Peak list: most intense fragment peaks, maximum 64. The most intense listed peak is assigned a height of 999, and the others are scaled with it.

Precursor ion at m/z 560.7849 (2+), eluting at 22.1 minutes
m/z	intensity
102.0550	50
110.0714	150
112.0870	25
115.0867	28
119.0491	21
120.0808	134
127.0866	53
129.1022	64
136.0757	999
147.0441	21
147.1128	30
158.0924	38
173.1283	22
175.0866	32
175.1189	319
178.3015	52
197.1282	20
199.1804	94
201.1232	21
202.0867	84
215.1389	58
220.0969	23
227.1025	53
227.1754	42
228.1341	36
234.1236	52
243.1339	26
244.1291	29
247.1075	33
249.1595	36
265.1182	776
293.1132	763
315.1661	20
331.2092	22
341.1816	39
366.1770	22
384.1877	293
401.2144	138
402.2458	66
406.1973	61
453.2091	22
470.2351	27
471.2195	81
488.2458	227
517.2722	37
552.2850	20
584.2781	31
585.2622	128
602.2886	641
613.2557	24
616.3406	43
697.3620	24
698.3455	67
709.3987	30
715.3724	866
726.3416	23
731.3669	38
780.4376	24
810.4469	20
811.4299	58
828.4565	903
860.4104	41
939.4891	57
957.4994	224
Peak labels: imm Y 136.0757; y7 828.4565; y6 715.3724; a2 265.1182; b2 293.1132; y5 602.2886; y1 175.1189; y3-NH3 384.1877; y4 488.2458; y8 957.4994; y3 401.2144; y5-NH3 585.2622; int IL-CO 199.1804; y4-NH3 471.2195; y6-NH3 698.3455; b3 406.1973; y7-NH3 811.4299; int EI-CO 215.1389; y8-H2O 939.4891; int PE 227.1025; imm E 102.0550; int IL 227.1754; y1-NH3 158.0924; int LN 228.1341; y5-H2O 584.2781; y4-H2O 470.2351; int EI 243.1339; imm R-NH3 112.0870; y6-H2O 697.3620; int LNS 315.1661; y7-H2O 810.4469
Best match: YEILNSPER, probability 99%
Modified residues: none
Mass error: -0.7 ppm
Explained intensity: 84%
Cleavages seen: 7 of 8
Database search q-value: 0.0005
Protein's organism: Scylla paramamosain
Precursor neutral mass: 1119.555 Da

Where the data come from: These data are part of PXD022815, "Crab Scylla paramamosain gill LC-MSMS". Sampled organism(s): Scylla paramamosain. Gill proteins extracted with 8 M urea and sonication, cleaned up, separated by SDS-PAGE in five fractions, in-gel trypsin digestion, fractions pooled; C18 nanoLC with 194 min gradient on Orbitrap Fusion Lumos, DDA HCD; MaxQuant LFQ. Proteolysis: trypsin. Which instrument and fragmentation? Orbitrap Fusion Lumos and HCD.